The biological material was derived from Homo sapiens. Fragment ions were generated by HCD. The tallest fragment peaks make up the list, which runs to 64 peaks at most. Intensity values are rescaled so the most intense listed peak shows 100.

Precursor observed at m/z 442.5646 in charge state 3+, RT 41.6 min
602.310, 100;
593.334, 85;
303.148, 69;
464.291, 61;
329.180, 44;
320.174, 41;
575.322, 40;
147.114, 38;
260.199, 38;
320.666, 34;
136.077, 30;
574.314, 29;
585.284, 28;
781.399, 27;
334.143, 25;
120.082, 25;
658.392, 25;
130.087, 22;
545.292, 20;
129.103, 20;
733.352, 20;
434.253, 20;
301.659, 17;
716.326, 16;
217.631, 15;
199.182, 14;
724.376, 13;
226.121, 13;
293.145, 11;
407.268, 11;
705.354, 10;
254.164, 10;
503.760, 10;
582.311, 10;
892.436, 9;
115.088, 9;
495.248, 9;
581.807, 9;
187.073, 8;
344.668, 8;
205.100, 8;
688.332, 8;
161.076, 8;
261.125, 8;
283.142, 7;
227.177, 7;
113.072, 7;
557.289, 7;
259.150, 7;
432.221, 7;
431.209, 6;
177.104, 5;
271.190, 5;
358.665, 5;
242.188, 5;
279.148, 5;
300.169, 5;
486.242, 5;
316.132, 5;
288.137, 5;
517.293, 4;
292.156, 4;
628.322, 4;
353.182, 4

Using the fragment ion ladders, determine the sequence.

From precursor m/z 442.5646 and charge 3+, the neutral mass comes to 1324.672 Da.

Series: y; read from: C-terminus; start: water plus a proton (19.018):
y1 147.114: +128.096 = K
y2 260.199: +113.085 = L/I
y3 407.268: +147.069 = F
y4 464.291: +57.023 = G
y5 593.334: +129.043 = E
y6 724.376: +131.042 = M
y7 781.399: +57.023 = G
Whole peptide (MH+) minus the last y ion: 544.28 = a gap, not read here

The b series is read from the N-terminus and starts from a proton (1.007):
b2 320.174: +319.167 = a mass that would fit R + Y
b4 545.292: +225.118 = a mass that would fit P + Q
b5 602.310: +57.018 = G
b6 733.352: +131.042 = M

Reading, N- to C-terminus: (319.167 Da)(225.118 Da)GMEGFLK (unresolved stretches are given as masses). Leu and Ile weigh the same, so both are written L.

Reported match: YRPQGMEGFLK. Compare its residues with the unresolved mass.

319.167: YR, 319.164 by calculation
225.118: PQ, 225.111 by calculation
The whole peptide comes to 1324.660 Da, against 1324.672 measured.

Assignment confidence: confident, 99%
Peak assignments:
- immonium F, 120.082
- y1-H2O, 129.103
- y1-NH3, 130.087
- immonium Y, 136.077
- y1, 147.114
- int GF-CO, 177.104
- int EG, 187.073
- int GF, 205.100
- int PQ, 226.121
- y2-H2O, 242.188
- int RP, 254.164
- y2, 260.199
- int PQG, 283.142
- b5-NH3^2, 293.145
- b5^2, 301.659
- b2-NH3, 303.148
- int EGF-H2O, 316.132
- b2, 320.174
- int EGF, 334.143
- b6-NH3^2, 358.665
- y3, 407.268
- y4, 464.291
- y9-NH3^2, 495.248
- y9^2, 503.760
- a4, 517.293
- b4, 545.292
- a5, 574.314
- y5-H2O, 575.322
- y10^2, 581.807
- y10^2 M+1, 582.311
- b5-NH3, 585.284
- y5, 593.334
- b5, 602.310
- a6, 705.354
- b6-NH3, 716.326
- y6, 724.376
- b6, 733.352
- y7, 781.399
- y8-NH3, 892.436